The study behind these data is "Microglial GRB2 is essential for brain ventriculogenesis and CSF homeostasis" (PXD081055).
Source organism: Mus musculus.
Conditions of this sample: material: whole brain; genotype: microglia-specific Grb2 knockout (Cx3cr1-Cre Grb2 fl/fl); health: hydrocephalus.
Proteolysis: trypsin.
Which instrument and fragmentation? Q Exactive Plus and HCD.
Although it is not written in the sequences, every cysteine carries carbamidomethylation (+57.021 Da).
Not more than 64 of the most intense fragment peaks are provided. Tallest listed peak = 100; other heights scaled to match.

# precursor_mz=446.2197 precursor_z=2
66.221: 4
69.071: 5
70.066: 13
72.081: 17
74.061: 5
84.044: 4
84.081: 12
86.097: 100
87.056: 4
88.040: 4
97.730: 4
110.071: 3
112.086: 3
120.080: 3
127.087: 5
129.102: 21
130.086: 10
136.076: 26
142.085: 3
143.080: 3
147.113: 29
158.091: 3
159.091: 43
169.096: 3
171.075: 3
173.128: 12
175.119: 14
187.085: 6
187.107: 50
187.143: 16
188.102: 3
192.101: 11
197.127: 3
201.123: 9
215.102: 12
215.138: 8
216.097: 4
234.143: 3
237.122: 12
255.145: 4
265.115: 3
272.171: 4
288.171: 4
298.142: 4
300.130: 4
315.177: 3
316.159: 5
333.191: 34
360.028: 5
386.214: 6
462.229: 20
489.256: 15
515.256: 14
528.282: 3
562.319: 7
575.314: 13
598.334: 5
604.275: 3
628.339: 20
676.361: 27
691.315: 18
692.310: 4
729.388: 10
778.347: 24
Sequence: ISSDWQR (prob. 0.98)
Formula: C38H58N12O13
Theoretical neutral mass: 890.4246 Da
Error: +0.2 ppm
Explained intensity: 33%
Bond coverage: 4 of 6
Protein: Leucine-rich PPR motif-containing protein, mitochondrial (Lrpprc, Q6PB66)
Position in protein: 966-972
Organism: Mus musculus
Precursor neutral mass: 890.425 Da
Peak assignments: 84.04 is imm. Q-NH3; 86.10 is imm. L/I; 88.04 is imm. D; 112.09 is imm. R-NH3; 158.09 is y1-NH3; 159.09 is imm. W; 173.13 is a2; 175.12 is y1; 201.12 is b2; 489.26 is y3; 691.32 is y5; 778.35 is y6
Looks chimeric with: YTIENPR/2 at m/z 446.73, with 272.17 is y2; 386.21 is y3; 515.26 is y4; 628.34 is y5; 729.39 is y6